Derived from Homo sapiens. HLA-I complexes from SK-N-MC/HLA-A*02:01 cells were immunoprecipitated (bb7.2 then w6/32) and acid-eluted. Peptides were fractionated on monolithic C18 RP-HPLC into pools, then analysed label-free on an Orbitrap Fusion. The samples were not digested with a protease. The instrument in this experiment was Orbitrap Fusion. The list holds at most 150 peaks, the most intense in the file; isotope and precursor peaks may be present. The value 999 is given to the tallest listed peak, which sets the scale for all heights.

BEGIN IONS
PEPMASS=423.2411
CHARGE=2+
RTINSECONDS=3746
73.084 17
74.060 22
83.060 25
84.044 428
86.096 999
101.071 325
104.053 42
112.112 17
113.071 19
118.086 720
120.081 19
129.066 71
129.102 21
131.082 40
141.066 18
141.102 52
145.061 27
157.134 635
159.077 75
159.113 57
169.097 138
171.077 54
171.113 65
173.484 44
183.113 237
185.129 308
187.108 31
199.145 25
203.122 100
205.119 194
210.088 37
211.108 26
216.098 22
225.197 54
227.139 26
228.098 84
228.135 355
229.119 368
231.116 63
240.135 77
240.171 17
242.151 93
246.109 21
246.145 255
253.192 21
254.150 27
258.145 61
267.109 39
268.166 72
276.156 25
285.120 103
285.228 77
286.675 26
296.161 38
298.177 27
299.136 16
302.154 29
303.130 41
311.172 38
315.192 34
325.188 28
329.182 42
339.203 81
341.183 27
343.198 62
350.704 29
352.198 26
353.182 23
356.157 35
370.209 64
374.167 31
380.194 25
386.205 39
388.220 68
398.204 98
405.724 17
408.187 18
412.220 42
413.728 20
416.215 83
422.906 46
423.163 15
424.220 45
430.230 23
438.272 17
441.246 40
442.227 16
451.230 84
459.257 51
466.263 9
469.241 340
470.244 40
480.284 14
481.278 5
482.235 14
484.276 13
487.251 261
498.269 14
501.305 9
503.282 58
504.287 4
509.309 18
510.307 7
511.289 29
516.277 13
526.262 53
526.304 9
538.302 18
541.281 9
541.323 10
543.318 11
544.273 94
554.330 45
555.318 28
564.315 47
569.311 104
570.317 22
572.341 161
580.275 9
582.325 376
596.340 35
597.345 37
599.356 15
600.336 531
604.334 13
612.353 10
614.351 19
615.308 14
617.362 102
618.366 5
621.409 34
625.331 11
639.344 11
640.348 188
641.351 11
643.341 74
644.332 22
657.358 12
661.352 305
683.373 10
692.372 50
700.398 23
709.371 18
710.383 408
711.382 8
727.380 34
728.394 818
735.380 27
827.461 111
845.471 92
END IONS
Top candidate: ALGTSGIQV, firm, 99%
Chemical formula: C36H64N10O13; Calculated monoisotopic mass: 844.4654 Da; Matched intensity: 67%; Bond coverage: 7 of 8; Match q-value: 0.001; Species: Homo sapiens
Fragment matches: 74.060: T immonium, 84.044: Q-NH3 immonium, 86.096: L/I immonium, 101.071: Q immonium, 118.086: y1, 131.082: internal GT-CO, 141.066: internal GT-H2O, 145.061: internal SG, 157.134: a2, 159.077: internal GT, 171.113: internal LG, 185.129: b2, 228.098: internal GTS-H2O, 228.135: y2-H2O, 229.119: y2-NH3, 240.135: internal SGI-H2O, 242.151: b3, 246.109: internal GTS, 246.145: y2, 258.145: internal SGI, 303.130: internal GTSG, 325.188: b4-H2O, 343.198: b4, 386.205: internal SGIQ, 412.220: b5-H2O, 430.230: b5, 459.257: a6, 469.241: b6-H2O, 470.244: b6-H2O M+1, 487.251: b6, 503.282: y5, 504.287: y5 M+1, 572.341: a7, 582.325: b7-H2O, 600.336: b7, 604.334: y6, 643.341: y7-H2O, 644.332: y7-NH3, 661.352: y7, 700.398: a8, 710.383: b8-H2O, 711.382: b8-H2O M+1, 728.394: b8, 845.471: parent